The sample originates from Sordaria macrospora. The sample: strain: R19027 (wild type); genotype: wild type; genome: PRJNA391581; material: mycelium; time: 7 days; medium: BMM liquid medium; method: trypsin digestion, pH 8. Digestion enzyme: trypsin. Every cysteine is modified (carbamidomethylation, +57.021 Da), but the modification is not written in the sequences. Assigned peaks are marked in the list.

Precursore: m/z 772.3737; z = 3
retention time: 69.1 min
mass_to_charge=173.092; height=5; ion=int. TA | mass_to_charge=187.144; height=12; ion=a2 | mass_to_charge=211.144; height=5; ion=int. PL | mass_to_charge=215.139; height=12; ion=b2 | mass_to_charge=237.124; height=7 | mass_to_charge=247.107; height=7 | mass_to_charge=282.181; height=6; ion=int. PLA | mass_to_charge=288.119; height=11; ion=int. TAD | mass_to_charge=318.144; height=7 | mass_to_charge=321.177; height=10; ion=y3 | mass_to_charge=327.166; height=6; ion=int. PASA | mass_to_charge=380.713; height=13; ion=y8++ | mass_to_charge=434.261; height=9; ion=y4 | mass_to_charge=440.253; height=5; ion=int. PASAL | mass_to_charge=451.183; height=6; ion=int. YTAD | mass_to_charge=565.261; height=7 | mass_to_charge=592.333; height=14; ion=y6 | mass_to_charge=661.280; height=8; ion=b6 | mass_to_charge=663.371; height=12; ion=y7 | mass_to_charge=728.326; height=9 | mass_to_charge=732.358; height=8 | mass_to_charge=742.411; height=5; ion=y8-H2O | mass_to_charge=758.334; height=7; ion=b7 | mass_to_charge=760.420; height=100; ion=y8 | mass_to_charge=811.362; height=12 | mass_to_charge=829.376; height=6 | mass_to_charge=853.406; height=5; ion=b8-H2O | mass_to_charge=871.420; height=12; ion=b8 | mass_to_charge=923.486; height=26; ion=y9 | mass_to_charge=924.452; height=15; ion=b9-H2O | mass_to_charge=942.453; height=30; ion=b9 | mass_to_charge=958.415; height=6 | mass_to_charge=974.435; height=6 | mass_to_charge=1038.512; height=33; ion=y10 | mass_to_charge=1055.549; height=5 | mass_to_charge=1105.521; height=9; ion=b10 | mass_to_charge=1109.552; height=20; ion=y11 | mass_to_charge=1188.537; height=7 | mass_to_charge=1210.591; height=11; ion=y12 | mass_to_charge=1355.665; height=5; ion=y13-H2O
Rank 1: ITYN(-nh3)GEPLAYTADYPASALSSK (moderate, 70%)
Observed mass: 2314.099 Da